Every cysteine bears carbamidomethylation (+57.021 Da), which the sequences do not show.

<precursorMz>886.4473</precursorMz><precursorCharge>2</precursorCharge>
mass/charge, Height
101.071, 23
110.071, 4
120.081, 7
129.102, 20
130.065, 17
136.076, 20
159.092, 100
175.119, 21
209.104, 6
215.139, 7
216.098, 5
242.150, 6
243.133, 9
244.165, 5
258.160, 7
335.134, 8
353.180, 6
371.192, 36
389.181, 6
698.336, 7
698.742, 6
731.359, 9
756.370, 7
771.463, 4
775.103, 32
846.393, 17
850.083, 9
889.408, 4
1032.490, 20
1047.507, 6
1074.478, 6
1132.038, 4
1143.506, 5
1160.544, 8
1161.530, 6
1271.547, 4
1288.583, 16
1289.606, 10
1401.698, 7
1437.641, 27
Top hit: LEQIQQSVDNVVEDR
Confidence: 99%
Mods: none; Formula: C73H122N22O29; Theoretical neutral mass: 1770.8748 Da; Precursor error: +3.0 ppm; Cleavages seen: 7 of 14; Source protein: Ribosomal RNA-processing protein 14/surfeit locus protein 6 C-terminal domain-containing protein (Tb11.02.3560, Q385I7); Protein positions: 116-130; Organism: Trypanosoma brucei; Measured neutral mass: 1770.880 Da
Peak identities: 101.071 imm. Q, 175.119 y1, 215.139 a2, 243.133 b2, 353.180 b3-H2O, 371.192 b3, 731.359 y6, 756.370 y13-H2O^2, 846.393 y7, 1032.490 y9, 1143.506 y10-NH3, 1160.544 y10, 1401.698 y12

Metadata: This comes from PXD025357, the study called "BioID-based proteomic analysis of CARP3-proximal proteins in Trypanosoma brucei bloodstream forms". The sample under study is from Trypanosoma brucei. The sample: material: cells; time: bloodstream form. The peptides come from proteins digested with trypsin. MS instrument: Q Exactive. Fragment m/z values are singly charged equivalents where a charge could be assigned, and as recorded otherwise.